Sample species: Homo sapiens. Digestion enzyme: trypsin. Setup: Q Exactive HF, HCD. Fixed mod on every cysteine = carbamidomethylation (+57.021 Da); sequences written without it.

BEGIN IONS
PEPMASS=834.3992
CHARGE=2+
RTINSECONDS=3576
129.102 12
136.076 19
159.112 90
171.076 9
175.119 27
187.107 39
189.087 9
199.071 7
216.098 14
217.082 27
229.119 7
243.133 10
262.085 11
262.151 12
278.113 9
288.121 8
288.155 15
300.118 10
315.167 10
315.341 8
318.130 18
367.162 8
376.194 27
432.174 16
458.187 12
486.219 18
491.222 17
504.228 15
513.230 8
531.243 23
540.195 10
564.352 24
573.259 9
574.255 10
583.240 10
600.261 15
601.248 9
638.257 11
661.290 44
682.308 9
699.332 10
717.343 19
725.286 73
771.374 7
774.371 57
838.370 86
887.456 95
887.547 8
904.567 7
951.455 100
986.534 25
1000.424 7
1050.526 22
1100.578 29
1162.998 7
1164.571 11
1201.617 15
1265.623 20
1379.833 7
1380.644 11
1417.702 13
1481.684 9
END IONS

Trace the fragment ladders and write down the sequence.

Neutral precursor mass: 1666.784 Da, from m/z 834.3992 at charge 2+.

y-ion series, C-terminus onward, starting at 19.018 (water plus a proton):
y1 175.119: +156.101 = R
y2 262.151: +87.032 = S
y3 376.194: +114.043 = N
y4 491.222: +115.028 = D
y5 638.257: +147.035 = M(+15.99)
y6 725.286: +87.029 = S
y7 838.370: +113.084 = L/I
y8 951.455: +113.085 = L/I
y9 1050.526: +99.071 = V
y10 1164.571: +114.045 = N
y11 1265.623: +101.052 = T
y12 1380.644: +115.021 = D
y13 1481.684: +101.040 = T
Last y -> MH+ (whole peptide): 186.11 = possibly S + V

For the b series, read from the N-terminus and start from a proton (1.007):
b2 187.107: +186.100 = possibly S + V
b3 288.155: +101.048 = T
b5 504.228: +216.073 = possibly D + T, or E + S
b7 717.343: +213.115 = possibly G + R, or N + V

Together the steps give {186.100}TDTNVLLSM(ox)DNSR, with each open stretch written as its mass. L = Leu or Ile.

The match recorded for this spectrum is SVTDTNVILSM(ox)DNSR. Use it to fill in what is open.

SV weighs 186.100, for the gap of 186.100.
Peptide mass: 1666.783 Da (calculated).

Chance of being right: 0.99
Fragment assignments: 951.455: y8 | 887.456: y8-CH4SO | 159.112: a2 | 838.370: y7 | 725.286: y6 | 774.371: y7-CH4SO | 661.290: y6-CH4SO | 187.107: b2 | 217.082: int. TD | 376.194: y3 | 175.119: y1 | 1050.526: y9 | 1265.623: y11 | 717.343: b7 | 318.130: int. TDT | 486.219: b5-H2O | 491.222: y4 | 432.174: int. TDTN | 1201.617: y11-CH4SO | 600.261: b6-H2O | 288.155: b3 | 504.228: b5 | 216.098: int. TN | 262.151: y2 | 638.257: y5 | 1164.571: y10 | 1380.644: y12 | 574.255: y5-CH4SO | 699.332: b7-H2O | 300.118: int. TDT-H2O | 315.167: int. TNV | 682.308: y12-NH3 2+ | 189.087: int. TD-CO | 601.248: b6-NH3 | 1481.684: y13 | 199.071: int. TD-H2O